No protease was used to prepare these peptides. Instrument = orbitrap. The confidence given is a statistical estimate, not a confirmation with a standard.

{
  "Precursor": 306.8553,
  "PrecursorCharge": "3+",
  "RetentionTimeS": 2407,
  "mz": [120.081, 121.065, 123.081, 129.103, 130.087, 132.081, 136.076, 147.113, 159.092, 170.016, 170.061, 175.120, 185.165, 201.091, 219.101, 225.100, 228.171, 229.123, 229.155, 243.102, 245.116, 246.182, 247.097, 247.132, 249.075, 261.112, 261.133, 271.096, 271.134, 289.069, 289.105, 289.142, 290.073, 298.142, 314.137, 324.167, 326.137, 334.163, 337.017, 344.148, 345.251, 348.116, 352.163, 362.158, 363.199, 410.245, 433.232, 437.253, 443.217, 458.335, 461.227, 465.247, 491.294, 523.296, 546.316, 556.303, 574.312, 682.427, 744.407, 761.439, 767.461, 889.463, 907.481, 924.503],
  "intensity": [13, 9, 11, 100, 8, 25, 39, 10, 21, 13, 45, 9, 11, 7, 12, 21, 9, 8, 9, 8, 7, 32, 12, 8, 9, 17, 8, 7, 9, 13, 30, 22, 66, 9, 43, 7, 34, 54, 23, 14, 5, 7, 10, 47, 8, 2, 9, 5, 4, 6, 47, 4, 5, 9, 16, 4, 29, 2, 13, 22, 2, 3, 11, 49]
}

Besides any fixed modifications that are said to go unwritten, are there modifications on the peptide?
Negative.

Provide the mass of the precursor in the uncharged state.
By the relation M = (m/z − 1.00728) × 3, M is 917.544 Da.

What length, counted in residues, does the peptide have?
A total of 8 residues.

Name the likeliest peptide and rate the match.
  HSHVLVKV (confidence 99%)

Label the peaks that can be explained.
y2 = 246.18, y3 = 345.25, y4 = 458.34, b2 = 225.10, b3 = 362.16, b4 = 461.23, b5 = 574.31, y2-H2O = 228.17, y2-NH3 = 229.16, b3-H2O = 344.15, b4-H2O = 443.22, b5-H2O = 556.30, a3 = 334.16, a4 = 433.23, a5 = 546.32, internal-SHV = 324.17, internal-SHVL = 437.25

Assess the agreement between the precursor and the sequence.
Computed m/z 306.8555, giving -0.7 ppm error.